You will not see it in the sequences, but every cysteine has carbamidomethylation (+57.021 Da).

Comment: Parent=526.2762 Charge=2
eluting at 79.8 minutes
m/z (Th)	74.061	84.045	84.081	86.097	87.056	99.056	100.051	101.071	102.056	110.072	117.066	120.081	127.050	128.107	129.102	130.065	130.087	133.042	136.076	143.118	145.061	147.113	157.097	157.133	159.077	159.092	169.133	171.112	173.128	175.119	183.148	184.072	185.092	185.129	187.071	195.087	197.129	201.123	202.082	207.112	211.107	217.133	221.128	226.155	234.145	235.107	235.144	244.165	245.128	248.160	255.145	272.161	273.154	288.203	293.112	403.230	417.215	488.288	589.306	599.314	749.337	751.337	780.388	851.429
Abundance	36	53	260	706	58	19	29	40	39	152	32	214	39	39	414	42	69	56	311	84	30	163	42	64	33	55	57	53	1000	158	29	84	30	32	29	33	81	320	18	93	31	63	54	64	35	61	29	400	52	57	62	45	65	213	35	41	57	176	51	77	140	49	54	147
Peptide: SLAYEPFPK
Conf.: 99%
Next best: none found
Elemental formula: C51H74N10O14
Matched intensity: 69%
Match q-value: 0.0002
Order not fixed by the main ion series: S1-L2, Y4-E5, P6-F7
Interpreted peaks: imm. E-H2O (84.05), imm. K-NH3 (84.08), imm. L/I (86.10), imm. E (102.06), imm. F (120.08), y1-H2O (129.10), y1-NH3 (130.09), imm. Y (136.08), y1 (147.11), internal LA-CO (157.13), a2 (173.13), internal LA (185.13), b2 (201.12), internal AY-CO (207.11), internal PF-CO (217.13), y2-H2O (226.16), internal AY (235.11), y2 (244.17), internal PF (245.13), b3 (272.16), internal YE (293.11), b4-H2O (417.22), y4 (488.29), y5-H2O (599.31), y6 (780.39), y7 (851.43)

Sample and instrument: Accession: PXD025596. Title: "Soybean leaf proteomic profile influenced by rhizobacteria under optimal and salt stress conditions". The sample was taken from Glycine max. The sample: material: leaf; setting: growth chamber, vermiculite; time: 28 days after planting. Protease used: trypsin. Mass spectrometer used: Q Exactive HF.